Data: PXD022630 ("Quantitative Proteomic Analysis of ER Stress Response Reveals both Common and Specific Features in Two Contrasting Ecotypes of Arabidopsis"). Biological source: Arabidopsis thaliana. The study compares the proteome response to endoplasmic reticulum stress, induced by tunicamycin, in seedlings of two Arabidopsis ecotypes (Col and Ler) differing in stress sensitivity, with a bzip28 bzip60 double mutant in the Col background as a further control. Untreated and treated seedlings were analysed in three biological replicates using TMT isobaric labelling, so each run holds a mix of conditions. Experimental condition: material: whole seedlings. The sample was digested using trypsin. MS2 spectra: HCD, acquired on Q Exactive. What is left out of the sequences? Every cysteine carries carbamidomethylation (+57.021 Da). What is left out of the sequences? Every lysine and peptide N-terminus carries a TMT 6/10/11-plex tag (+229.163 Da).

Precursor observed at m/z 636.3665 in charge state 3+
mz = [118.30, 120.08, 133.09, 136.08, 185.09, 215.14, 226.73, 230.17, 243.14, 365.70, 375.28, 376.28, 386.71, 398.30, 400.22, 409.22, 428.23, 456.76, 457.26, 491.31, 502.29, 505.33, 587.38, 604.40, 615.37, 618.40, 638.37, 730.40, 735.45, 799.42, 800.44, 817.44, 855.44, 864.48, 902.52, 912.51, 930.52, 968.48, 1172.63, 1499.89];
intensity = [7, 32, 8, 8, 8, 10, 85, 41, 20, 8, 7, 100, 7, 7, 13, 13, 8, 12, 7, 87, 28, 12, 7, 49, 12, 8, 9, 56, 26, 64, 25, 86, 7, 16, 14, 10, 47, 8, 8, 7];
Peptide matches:
* GTNLDSILEMLDK 0.99
Modifications: only the fixed ones; Molecular formula: C77[13C]8H145N17[15N]2O27S; Calculated mass: 1906.0487 Da; Precursor error: +15.2 ppm; Share of listed intensity explained: 71%; Neutral mass: 1906.078 Da; Order taken from the database: G1-N3
Fragment assignments: 215.14 int(LE-CO), 230.17 intact tag, 243.14 int(LE), 376.28 y1, 491.31 y2, 502.29 b3, 587.38 y3-NH3, 604.40 y3, 615.37 b4, 730.40 b5, 735.45 y4, 799.42 b6-H2O, 800.44 b6-H2O 13C, 817.44 b6, 864.48 y5, 902.52 a7, 912.51 b7-H2O, 930.52 b7, 1172.63 b9